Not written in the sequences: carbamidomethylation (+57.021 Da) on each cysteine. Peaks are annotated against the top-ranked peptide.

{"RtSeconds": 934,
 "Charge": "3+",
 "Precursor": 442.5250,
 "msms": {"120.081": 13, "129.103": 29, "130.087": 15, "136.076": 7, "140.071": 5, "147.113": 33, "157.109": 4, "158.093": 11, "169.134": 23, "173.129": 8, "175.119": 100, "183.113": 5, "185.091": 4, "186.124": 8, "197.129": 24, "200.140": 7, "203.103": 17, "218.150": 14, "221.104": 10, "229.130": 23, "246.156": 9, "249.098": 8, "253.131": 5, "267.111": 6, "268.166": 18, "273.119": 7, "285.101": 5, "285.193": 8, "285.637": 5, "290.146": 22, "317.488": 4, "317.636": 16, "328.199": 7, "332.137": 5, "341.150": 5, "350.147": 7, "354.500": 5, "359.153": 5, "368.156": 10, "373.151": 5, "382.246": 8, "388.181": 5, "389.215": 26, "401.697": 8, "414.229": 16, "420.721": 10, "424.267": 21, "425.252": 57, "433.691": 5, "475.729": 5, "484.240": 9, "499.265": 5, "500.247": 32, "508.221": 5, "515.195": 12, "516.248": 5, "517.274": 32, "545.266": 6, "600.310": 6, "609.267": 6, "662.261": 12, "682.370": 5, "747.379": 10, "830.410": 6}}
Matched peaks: 120.081 = immonium F, 157.109 = y1-H2O, 158.093 = y1-NH3, 175.119 = y1, 203.103 = a2, 273.119 = y2-NH3, 290.146 = y2, 350.147 = b3-H2O, 368.156 = b3, 389.215 = y3, 499.265 = y4-H2O, 500.247 = y4-NH3, 515.195 = b4, 517.274 = y4, 600.310 = y5-CH4SO, 662.261 = b5, 747.379 = y6-CH4SO
Peptide call: TEHM[Oxidation]FM[Oxidation]QVDR
Match probability: 0.99
PTMs: oxidation on M4 and oxidation on M6
Formula: C54H84N16O19S2
Calculated monoisotopic mass: 1324.5540 Da
Precursor error: -0.6 ppm
Explained intensity: 39%
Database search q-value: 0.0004
Observed mass: 1324.553 Da
Residues the ladder does not order: T1-H3

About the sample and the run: The sample was sourced from Moorella thermoacetica ATCC 39073. Sample details: strain: ATCC 39073. Digested with trypsin. The instrument was Orbitrap Fusion Lumos, and the fragmentation method was HCD.